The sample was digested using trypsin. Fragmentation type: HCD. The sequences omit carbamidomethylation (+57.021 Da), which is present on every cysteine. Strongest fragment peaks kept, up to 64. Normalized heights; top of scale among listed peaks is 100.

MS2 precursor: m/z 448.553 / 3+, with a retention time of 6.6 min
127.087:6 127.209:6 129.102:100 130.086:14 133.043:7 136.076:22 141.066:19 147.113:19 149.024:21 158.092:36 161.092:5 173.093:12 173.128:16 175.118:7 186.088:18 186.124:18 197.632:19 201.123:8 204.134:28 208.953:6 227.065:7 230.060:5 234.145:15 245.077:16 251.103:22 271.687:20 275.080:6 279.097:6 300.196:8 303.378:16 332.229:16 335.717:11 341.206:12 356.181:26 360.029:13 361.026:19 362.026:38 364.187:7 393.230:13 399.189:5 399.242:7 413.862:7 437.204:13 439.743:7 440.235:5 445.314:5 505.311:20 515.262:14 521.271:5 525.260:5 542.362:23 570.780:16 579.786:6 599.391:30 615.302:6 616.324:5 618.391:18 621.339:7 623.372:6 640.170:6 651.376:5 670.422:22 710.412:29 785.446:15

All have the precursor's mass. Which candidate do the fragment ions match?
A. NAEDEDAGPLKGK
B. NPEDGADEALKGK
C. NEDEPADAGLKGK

NAEDEDAGPLKGK (A).

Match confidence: 0.99
Fragment assignments: y(1)-H2O = 129.102 | y(1)-NH3 = 130.086 | y(1) = 147.113 | a(2) = 158.092 | b(2) = 186.088 | y(2)-H2O = 186.124 | y(2) = 204.134 | y(5) 2+ = 271.687 | y(6) 2+ = 300.196 | y(3) = 332.229 | y(7) 2+ = 335.717 | y(8) 2+ = 393.230 | y(4) = 445.314 | y(10) 2+ = 515.262 | y(5) = 542.362 | y(11)-H2O 2+ = 570.780 | y(11) 2+ = 579.786 | y(6) = 599.391 | y(12) 2+ = 615.302 | y(7) = 670.422 | y(8) = 785.446